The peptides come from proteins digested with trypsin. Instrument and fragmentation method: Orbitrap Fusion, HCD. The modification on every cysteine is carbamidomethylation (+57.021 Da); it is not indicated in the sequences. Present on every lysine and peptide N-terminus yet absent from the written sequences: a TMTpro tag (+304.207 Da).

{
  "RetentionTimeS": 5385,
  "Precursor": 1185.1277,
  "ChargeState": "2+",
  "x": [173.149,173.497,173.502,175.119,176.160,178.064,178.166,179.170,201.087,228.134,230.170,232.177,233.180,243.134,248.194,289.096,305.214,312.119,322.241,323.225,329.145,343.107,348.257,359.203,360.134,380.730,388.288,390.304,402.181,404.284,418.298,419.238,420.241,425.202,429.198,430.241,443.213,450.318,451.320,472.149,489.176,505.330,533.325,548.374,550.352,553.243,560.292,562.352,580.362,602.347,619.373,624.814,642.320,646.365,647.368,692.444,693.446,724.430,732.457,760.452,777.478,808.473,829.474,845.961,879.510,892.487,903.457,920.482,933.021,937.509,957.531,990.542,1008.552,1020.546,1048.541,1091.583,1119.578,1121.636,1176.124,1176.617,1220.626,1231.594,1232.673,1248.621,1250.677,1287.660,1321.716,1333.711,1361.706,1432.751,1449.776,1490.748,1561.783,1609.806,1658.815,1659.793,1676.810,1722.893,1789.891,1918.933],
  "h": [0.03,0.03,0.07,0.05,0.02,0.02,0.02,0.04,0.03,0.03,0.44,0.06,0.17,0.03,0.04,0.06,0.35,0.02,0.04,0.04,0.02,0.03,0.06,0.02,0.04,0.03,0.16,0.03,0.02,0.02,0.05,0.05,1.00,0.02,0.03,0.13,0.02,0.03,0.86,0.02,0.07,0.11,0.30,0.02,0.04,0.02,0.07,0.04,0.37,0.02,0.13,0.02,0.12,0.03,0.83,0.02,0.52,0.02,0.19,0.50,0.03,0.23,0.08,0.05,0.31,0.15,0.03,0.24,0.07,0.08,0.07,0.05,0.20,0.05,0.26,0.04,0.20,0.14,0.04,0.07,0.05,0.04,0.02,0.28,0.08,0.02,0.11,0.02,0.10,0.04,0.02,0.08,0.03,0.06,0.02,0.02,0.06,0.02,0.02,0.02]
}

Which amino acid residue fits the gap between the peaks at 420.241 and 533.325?
Measured gap 113.084 versus residue mass 113.084: a match to leucine or isoleucine (L/I).

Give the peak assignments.
451.320 y1, 580.362 y2, 693.446 y3, 808.473 y4, 879.510 y5, 1008.552 y6, 1121.636 y7, 1250.677 y8, 1321.716 y9, 1449.776 y10, 1609.806 y11, 1722.893 y12, 420.241 b1, 533.325 b2, 647.368 b3, 760.452 b4, 920.482 b5, 1048.541 b6, 1119.578 b7, 1248.621 b8, 1361.706 b9, 1490.748 b10, 1561.783 b11, 1676.810 b12, 1789.891 b13, 1918.933 b14, 562.352 y2-H2O, 990.542 y6-H2O, 1232.673 y8-H2O, 1432.751 y10-NH3, 903.457 b5-NH3, 1231.594 b8-NH3, 1658.815 b12-H2O, 1659.793 b12-NH3, 505.330 a2, 619.373 a3, 732.457 a4, 892.487 a5, 1020.546 a6, 1091.583 a7, 1220.626 a8, 1333.711 a9, 1176.124 parent-H2O^2, 1176.617 parent-NH3^2, 201.087 internal-AE, 228.134 internal-LN, 243.134 internal-EL, 289.096 internal-CQ, 329.145 internal-QAE, 360.134 internal-CQA, 402.181 internal-LCQ, 429.198 internal-LEAD, 443.213 internal-AELE, 489.176 internal-CQAE, 305.214 tag ion

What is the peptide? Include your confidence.
DLNLCQAELEADLEK - 99%